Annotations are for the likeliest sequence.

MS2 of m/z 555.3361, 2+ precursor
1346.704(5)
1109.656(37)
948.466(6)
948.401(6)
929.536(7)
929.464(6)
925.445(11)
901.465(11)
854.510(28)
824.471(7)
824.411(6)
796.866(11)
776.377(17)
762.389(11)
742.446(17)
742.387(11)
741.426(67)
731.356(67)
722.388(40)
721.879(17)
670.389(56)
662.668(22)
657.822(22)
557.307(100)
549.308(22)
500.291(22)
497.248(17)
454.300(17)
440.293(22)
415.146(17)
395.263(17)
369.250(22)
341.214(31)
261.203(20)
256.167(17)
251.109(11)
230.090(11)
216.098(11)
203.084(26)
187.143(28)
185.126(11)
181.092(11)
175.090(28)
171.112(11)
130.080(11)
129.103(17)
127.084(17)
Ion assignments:
y6: 500.291
y7 +G: 557.307
y8 +L: 670.389
y9 +A: 741.426
y10 +L: 854.510
b3 +VGV: 256.167
b4 +L: 369.250
b5 +A: 440.293
a2: 129.103
Candidates:
1. VGVLALGPAGAGK, probability 90%
PTMs: none
Chemical formula: C50H88N14O14
Monoisotopic mass: 1108.6604 Da
Precursor mass error: -2.5 ppm
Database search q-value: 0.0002
Neutral mass: 1108.658 Da
Residues the ladder does not order: V1-V3, P8-K13

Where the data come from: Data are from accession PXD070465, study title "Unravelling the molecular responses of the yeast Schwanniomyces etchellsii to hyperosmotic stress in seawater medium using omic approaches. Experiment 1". The enzyme used for digestion was trypsin. MS/MS acquired on TripleTOF 6600+.